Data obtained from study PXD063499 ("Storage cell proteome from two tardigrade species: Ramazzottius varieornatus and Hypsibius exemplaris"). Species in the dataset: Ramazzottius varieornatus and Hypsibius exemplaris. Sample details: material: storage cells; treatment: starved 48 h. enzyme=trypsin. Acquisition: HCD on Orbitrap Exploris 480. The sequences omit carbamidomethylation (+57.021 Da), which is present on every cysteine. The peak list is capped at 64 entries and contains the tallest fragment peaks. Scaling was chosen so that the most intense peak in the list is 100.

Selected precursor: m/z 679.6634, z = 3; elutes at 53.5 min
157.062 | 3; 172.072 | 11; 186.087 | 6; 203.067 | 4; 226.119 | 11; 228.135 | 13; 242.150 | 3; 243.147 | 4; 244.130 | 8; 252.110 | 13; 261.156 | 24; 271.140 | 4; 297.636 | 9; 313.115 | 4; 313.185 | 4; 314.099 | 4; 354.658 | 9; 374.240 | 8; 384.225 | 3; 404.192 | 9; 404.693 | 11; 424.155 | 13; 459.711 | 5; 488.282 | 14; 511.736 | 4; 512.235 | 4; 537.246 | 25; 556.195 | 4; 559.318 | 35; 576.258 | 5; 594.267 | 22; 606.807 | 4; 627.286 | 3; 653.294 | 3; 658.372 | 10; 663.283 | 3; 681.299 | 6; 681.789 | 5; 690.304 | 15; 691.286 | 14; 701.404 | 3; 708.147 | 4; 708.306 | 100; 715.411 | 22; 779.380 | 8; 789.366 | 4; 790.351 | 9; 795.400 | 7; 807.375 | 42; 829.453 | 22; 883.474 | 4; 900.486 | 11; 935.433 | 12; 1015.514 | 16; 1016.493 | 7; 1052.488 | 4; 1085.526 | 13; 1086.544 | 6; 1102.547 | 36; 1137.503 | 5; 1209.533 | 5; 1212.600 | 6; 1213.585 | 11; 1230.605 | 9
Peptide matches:
1. HNGDLGNVQSDANGVANINK | 99%
Matched intensity: 86%
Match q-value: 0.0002
From protein: SOD_CuZN10 (RvY_06795-1, A0A1D1V2N7)
Location: 124-143
Protein's organism: Ramazzottius varieornatus
Observed mass: 2035.968 Da
Order not shown by the fragments: H1-N2, G3-D4, N19-K20
Assigned peaks:
* 708.306 = b7
* 807.375 = b8
* 1102.547 = y11
* 559.318 = y5
* 537.246 = b5
* 261.156 = y2
* 715.411 = y7
* 829.453 = y8
* 594.267 = b6
* 1015.514 = y10
* 690.304 = b14++
* 488.282 = y4
* 691.286 = b7-NH3
* 228.135 = int VQ
* 424.155 = b4
* 1085.526 = y11-NH3
* 252.110 = b2
* 935.433 = b9
* 172.072 = int NG
* 900.486 = y9
* 1213.585 = y12-NH3
* 404.192 = b8++
* 1230.605 = y12
* 790.351 = b8-NH3
* 297.636 = b6++
* 354.658 = b7++
* 374.240 = y3
* 244.130 = y2-NH3
* 779.380 = a8
* 681.299 = b14-H2O++
* 186.087 = int AN
* 1212.600 = y12-H2O
* 1137.503 = b11
* 576.258 = b6-H2O
* 459.711 = b9-NH3++
* 681.789 = b14-NH3++
* 203.067 = int SD
* 883.474 = y9-NH3
* 606.807 = y12-H2O++
* 243.147 = y2-H2O
* 789.366 = b8-H2O
* 512.235 = b10++ 13C
* 271.140 = int GNV
* 511.736 = b10++
* 384.225 = int LGNV